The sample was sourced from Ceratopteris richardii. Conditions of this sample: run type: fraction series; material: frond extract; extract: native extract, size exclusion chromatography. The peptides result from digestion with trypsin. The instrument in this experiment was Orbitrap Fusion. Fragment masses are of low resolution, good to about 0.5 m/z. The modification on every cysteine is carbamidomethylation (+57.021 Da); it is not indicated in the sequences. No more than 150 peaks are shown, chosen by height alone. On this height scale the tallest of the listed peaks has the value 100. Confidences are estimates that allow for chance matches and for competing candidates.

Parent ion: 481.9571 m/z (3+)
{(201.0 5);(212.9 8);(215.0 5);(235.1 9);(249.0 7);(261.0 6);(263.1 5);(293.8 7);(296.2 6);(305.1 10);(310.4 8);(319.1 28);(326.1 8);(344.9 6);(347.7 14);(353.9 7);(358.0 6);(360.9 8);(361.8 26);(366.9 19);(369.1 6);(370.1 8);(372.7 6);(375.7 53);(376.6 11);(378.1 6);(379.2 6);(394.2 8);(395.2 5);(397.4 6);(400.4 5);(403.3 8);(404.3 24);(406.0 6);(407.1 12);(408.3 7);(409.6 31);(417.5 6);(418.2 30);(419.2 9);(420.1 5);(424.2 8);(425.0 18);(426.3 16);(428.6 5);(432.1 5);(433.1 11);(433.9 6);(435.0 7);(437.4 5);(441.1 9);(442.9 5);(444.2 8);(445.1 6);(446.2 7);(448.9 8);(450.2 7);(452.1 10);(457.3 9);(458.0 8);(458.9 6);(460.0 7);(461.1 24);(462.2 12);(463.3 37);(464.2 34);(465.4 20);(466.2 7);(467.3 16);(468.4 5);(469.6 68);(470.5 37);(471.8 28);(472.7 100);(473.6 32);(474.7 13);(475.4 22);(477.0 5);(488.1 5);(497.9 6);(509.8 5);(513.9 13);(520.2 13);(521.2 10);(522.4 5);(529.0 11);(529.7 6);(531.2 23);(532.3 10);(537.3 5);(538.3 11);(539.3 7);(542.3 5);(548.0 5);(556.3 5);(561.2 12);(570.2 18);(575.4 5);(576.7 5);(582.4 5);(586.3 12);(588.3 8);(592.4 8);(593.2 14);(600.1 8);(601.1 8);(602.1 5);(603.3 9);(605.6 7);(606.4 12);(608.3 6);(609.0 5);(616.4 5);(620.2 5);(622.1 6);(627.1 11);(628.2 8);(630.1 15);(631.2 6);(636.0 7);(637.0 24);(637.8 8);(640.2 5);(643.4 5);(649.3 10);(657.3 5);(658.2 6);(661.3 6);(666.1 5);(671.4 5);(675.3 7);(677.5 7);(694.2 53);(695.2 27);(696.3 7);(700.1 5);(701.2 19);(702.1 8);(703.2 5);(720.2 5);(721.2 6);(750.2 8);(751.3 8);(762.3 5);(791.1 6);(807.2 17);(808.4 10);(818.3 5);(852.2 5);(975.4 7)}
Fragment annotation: {"694.2": "y_6", "375.7": "b_7²⁺", "418.2": "y_4", "319.1": "b_6²⁺", "695.2": "y_6 13C", "404.3": "y_7²⁺ or b_11³⁺", "531.2": "y_5", "570.2": "b_10²⁺", "807.2": "y_7", "347.7": "y_6²⁺", "513.9": "b_9²⁺", "305.1": "y_3", "649.3": "b_12²⁺ or y_12-H2O²⁺", "532.3": "y_5 13C", "452.1": "b_4-NH3", "808.4": "y_7 13C", "419.2": "y_4 13C", "457.3": "b_8²⁺", "235.1": "b_4²⁺", "750.2": "b_7", "326.1": "a_3", "975.4": "y_9"}
Rank 1: KKPDPAIYLLASK
Posterior probability: 99%
Modified residues: none; Chemical formula: C68H114N16O18; Mass error: -0.2 ppm; Explained intensity: 23%; Cleavages seen: 6 of 12; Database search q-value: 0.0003; Protein's organism: Ceratopteris richardii; Precursor neutral mass: 1442.849 Da